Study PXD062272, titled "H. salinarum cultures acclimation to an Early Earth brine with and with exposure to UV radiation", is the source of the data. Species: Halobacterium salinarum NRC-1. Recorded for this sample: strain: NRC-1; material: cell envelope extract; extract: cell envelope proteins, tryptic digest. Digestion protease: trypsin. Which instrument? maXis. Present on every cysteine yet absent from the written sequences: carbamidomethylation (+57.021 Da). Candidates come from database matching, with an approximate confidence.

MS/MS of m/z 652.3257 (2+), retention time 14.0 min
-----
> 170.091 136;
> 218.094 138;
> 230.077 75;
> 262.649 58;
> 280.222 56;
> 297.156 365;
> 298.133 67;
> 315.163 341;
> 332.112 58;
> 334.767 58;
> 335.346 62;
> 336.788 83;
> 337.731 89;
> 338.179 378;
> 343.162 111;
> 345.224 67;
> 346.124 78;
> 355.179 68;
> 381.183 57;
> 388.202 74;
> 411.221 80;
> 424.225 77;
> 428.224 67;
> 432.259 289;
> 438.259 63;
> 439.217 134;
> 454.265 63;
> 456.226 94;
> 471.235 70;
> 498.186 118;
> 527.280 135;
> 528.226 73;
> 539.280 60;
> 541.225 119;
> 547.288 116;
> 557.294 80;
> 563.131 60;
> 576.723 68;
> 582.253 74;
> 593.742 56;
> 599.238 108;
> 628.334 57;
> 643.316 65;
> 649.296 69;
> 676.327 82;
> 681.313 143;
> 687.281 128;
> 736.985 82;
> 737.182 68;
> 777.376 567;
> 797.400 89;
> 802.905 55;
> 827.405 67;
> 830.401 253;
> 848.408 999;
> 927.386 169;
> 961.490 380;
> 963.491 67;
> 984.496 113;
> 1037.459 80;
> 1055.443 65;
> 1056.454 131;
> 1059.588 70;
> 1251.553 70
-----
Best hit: GDGLLATEDSLGR (secure)
Chemical formula: C53H90N16O22
Monoisotopic mass: 1302.6416 Da
Precursor mass error: -3.6 ppm
Bonds covered: 8 of 12
Source protein: CARDB domain-containing protein (VNG_0001H, Q9HT04)
Taxon: Halobacterium salinarum
Measured neutral mass: 1302.637 Da
Peak identities: y8 = 848.41, y7 = 777.38, y9 = 961.49, y4 = 432.26, y8-18 = 830.40, b6 = 527.28, y5 = 547.29, b4 = 343.16, y6 = 676.33, y11-18^2+ = 557.29, int. TED = 346.12, b3 = 230.08, y3 = 345.22, parent-18^2+ = 643.32, int. EDS = 332.11, b7 = 628.33